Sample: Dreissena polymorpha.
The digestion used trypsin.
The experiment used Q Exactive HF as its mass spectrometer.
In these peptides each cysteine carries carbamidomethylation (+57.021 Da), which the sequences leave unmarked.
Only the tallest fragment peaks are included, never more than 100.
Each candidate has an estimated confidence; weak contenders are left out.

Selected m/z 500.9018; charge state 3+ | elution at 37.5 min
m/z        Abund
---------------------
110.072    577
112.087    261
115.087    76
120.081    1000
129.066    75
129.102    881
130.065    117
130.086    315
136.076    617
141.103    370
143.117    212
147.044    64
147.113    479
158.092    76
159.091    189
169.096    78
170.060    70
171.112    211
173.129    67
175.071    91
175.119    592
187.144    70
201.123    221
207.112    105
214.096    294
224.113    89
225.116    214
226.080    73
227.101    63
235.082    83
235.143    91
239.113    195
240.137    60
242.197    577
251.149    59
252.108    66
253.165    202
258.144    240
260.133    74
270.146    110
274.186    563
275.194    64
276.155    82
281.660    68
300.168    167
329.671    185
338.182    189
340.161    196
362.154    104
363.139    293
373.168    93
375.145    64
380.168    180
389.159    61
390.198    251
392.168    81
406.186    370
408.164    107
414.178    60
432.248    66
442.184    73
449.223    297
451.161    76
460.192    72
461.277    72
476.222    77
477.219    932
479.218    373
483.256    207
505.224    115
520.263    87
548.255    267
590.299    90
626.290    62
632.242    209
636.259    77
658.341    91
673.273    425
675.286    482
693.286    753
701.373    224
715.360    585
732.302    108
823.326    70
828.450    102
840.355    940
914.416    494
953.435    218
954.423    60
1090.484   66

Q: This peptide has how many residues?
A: 13 residues long.

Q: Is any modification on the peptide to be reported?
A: None to report.

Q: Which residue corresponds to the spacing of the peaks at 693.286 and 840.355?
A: They sit 147.069 apart, and that matches phenylalanine (F) (residue mass 147.068).

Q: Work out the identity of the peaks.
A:
- 110.072: immonium H
- 120.081: immonium F
- 129.102: y1-H2O
- 130.086: y1-NH3
- 141.103: a2
- 147.113: y1
- 169.096: b2
- 258.144: y2-H2O
- 276.155: y2
- 340.161: PQN internal
- 373.168: y3-NH3
- 380.168: QNH internal
- 390.198: y3
- 449.223: IFGM internal
- 451.161: FGMD internal
- 477.219: y8++
- 505.224: y4
- 520.263: a5
- 548.255: b5
- 590.299: PQNHI internal
- 636.259: y5
- 675.286: y6-H2O
- 693.286: y6
- 823.326: y7-NH3
- 840.355: y7
- 953.435: y8
- 1090.484: y9

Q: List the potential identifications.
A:
#1 APQNHIFGMDNEK 99%

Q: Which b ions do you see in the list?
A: b2 and b5.

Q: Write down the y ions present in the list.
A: y1, y2, y3, y4, y5, y6, y7, y8 and y9.